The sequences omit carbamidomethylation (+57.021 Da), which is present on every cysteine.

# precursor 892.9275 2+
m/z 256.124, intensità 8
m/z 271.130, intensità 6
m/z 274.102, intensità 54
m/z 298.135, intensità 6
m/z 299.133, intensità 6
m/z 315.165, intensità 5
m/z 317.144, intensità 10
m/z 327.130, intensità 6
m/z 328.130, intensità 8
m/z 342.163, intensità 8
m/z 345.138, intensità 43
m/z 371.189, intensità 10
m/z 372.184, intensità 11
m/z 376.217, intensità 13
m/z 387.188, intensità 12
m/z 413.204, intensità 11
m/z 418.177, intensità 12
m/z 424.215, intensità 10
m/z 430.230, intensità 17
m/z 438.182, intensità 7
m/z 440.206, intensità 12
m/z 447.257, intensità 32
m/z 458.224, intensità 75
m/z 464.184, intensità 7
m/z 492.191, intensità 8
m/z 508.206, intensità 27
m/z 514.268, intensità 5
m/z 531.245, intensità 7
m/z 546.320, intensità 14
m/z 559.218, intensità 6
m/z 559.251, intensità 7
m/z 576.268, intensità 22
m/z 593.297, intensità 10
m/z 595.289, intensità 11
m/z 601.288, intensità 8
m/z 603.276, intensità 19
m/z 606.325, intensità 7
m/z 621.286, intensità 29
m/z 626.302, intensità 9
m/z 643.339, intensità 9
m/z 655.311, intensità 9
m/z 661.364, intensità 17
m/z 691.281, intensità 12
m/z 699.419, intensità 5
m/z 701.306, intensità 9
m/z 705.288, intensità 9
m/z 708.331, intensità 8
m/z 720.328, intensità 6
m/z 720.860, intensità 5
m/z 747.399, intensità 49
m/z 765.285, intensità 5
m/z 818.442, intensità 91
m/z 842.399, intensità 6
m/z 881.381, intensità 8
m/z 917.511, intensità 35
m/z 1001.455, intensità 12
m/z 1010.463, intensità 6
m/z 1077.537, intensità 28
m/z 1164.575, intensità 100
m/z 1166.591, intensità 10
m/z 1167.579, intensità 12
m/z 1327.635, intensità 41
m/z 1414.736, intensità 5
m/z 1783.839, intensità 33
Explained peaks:
  376.217 y4
  447.257 y5
  546.320 y6
  747.399 y8
  818.442 y9
  917.511 y10
  1077.537 y11
  1164.575 y12
  1327.635 y13
  720.860 y14++
  274.102 b3
  345.138 b4
  458.224 b5
  621.286 b6
  708.331 b7
  430.230 y5-NH3
  643.339 y7-NH3
  655.311 y13-H2O++
  327.130 b4-H2O
  440.206 b5-H2O
  603.276 b6-H2O
  317.144 a4
  593.297 a6
  418.177 int(SCVA)
Putative peptide: SDAALYSCVASNVAGTAK
P(correct): 99%
Modified residues: only the fixed ones; Bond coverage: 11 of 17; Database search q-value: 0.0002; From protein: Hemicentin-1 (HMCN1, Q96RW7); Measured neutral mass: 1783.840 Da

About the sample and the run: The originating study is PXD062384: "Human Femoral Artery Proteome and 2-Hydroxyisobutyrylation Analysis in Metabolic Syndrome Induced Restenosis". Sample species: Homo sapiens. The peptides result from digestion with trypsin. Instrument used: timsTOF Pro. Fragments with a clear isotope pattern were recalculated as singly charged ions.